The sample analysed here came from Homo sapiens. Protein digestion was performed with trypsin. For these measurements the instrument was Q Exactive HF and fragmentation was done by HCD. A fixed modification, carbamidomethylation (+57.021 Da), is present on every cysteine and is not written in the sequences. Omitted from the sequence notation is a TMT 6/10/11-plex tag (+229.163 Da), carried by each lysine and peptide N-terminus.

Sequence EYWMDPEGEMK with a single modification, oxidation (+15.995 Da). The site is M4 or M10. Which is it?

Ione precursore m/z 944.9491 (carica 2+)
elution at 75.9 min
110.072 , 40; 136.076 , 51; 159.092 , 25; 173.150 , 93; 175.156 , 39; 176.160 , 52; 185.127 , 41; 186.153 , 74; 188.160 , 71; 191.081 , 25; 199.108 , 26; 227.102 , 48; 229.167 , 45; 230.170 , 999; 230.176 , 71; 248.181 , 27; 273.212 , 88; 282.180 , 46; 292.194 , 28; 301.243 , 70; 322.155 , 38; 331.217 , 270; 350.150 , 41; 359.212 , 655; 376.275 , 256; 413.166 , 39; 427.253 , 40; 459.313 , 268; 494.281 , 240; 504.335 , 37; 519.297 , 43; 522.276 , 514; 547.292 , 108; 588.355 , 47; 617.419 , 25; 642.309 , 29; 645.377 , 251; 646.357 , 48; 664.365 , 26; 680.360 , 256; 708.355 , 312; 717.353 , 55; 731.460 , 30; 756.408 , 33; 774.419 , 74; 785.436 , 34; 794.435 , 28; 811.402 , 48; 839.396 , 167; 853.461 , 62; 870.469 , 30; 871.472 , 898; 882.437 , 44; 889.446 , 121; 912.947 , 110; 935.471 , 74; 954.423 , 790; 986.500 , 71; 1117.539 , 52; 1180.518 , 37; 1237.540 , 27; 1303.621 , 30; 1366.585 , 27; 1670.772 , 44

So it is M10: EYWMDPEGEM[Oxidation]K. On the basis of b4 at 839.396, y6 at 935.471 and b5 at 954.423, the site that fits is M10, not M4.

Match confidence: 0.99
Peak annotations: [(136.076, "Imm-Y"), (159.092, "Imm-W"), (199.108, "internal PE-CO"), (227.102, "internal PE"), (230.170, "tag ion"), (322.155, "internal YW-CO"), (331.217, "a1"), (350.150, "internal YW"), (359.212, "b1"), (376.275, "y1"), (413.166, "internal PEGE"), (459.313, "y2-CH4SO"), (494.281, "a2"), (522.276, "b2"), (588.355, "y3-CH4SO"), (645.377, "y4-CH4SO"), (680.360, "a3"), (708.355, "b3"), (774.419, "y5-CH4SO"), (811.402, "a4"), (839.396, "b4"), (871.472, "y6-CH4SO"), (912.947, "precursor-CH4SO^2"), (935.471, "y6"), (954.423, "b5"), (986.500, "y7-CH4SO"), (1117.539, "y8-CH4SO"), (1180.518, "b7"), (1237.540, "b8"), (1303.621, "y9-CH4SO"), (1366.585, "b9")]